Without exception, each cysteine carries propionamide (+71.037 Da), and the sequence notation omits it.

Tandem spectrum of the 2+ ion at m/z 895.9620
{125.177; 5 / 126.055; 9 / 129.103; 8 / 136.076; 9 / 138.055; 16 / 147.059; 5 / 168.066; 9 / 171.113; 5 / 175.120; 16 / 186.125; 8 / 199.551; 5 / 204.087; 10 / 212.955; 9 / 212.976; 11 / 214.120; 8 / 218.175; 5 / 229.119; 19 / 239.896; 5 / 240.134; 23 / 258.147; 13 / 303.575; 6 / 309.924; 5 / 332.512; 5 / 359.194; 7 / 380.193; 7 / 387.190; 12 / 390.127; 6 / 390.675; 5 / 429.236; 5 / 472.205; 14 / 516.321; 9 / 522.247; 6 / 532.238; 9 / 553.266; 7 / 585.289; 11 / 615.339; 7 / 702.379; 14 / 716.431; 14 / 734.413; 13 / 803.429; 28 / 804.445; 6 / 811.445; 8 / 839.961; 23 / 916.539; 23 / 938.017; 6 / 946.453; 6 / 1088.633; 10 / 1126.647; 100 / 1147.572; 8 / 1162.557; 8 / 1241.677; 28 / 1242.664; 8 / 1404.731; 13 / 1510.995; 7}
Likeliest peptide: GTVEYDPLLTSPETLR, probability 99%
PTMs: none
Monoisotopic mass: 1789.9098 Da
Mass error: -0.2 ppm
Share of listed intensity explained: 47%
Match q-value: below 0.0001
Protein match: Copper-transporting ATPase 1 (ATP7A, A0A3Q1ML70)
Fragment ions:
{125.177; 5 ? / 126.055; 9 ? / 129.103; 8 ? / 136.076; 9 immonium Y / 138.055; 16 ? / 147.059; 5 ? / 168.066; 9 ? / 171.113; 5 ? / 175.120; 16 y1 / 186.125; 8 ? / 199.551; 5 ? / 204.087; 10 ? / 212.955; 9 ? / 212.976; 11 ? / 214.120; 8 ? / 218.175; 5 ? / 229.119; 19 int VE / 239.896; 5 ? / 240.134; 23 b3-H2O / 258.147; 13 b3 / 303.575; 6 ? / 309.924; 5 ? / 332.512; 5 ? / 359.194; 7 a4 / 380.193; 7 ? / 387.190; 12 b4 / 390.127; 6 ? / 390.675; 5 ? / 429.236; 5 ? / 472.205; 14 ? / 516.321; 9 ? / 522.247; 6 ? / 532.238; 9 b5-H2O / 553.266; 7 ? / 585.289; 11 ? / 615.339; 7 y5 / 702.379; 14 y6 / 716.431; 14 ? / 734.413; 13 ? / 803.429; 28 y7 / 804.445; 6 ? / 811.445; 8 ? / 839.961; 23 ? / 916.539; 23 ? / 938.017; 6 ? / 946.453; 6 ? / 1088.633; 10 ? / 1126.647; 100 y10 / 1147.572; 8 ? / 1162.557; 8 ? / 1241.677; 28 y11 / 1242.664; 8 ? / 1404.731; 13 y12 / 1510.995; 7 ?}

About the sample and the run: The sample under study is from Bos taurus. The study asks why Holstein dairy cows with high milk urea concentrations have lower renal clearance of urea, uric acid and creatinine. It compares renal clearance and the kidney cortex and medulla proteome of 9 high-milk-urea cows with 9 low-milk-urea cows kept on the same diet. Sample conditions: strain: German Holstein; material: kidney cortex and medulla; medium: total mixed ration, 15% crude protein. Proteins were digested with trypsin. Instrument used: Q Exactive HF.